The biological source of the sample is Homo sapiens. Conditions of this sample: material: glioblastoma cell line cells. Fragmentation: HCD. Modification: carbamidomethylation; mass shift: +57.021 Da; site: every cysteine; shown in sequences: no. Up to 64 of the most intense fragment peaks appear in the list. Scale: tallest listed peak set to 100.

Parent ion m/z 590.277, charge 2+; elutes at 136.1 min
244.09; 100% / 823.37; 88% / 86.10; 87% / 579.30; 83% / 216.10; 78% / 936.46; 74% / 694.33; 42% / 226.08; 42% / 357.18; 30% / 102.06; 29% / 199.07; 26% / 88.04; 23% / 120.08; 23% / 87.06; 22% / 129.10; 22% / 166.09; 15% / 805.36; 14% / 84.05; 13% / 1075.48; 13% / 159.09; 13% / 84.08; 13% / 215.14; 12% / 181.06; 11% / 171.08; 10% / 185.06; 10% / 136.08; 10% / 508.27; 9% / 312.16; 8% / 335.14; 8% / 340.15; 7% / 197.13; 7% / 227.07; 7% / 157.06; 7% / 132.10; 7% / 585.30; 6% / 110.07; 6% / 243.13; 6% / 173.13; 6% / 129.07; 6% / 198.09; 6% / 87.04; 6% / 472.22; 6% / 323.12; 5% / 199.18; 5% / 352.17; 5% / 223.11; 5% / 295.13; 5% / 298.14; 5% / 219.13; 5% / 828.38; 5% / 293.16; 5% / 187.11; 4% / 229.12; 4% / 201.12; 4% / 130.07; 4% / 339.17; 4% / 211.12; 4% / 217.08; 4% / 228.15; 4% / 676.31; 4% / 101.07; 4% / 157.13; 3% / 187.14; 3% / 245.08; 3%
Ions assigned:
ion	m/z
y1	166.09
y2	352.17
y3	508.27
y4	579.30
y5	694.33
y6	823.37
y7	936.46
b2	244.09
b3	357.18
b7	828.38
y6-H2O	805.36
b2-H2O	226.08
b2-NH3	227.07
b3-H2O	339.17
b3-NH3	340.15
a1	87.06
a2	216.10
int. EI-CO	215.14
int. ED-CO	217.08
int. AR	228.15
int. EI	243.13
int. ED	245.08
int. EDAR	472.22
immonium E-H2O	84.05
immonium L/I	86.10
immonium D	88.04
immonium E	102.06
immonium F	120.08
immonium W	159.09
Proposed peptide: NEIEDARWF
Confidence: 99%
Competing matches: none found
Molecular formula: C53H74N14O17; Monoisotopic mass: 1178.5356 Da; Explained intensity: 77%; Bonds covered: 7 of 8; Taxon: Homo sapiens; Neutral mass: 1178.539 Da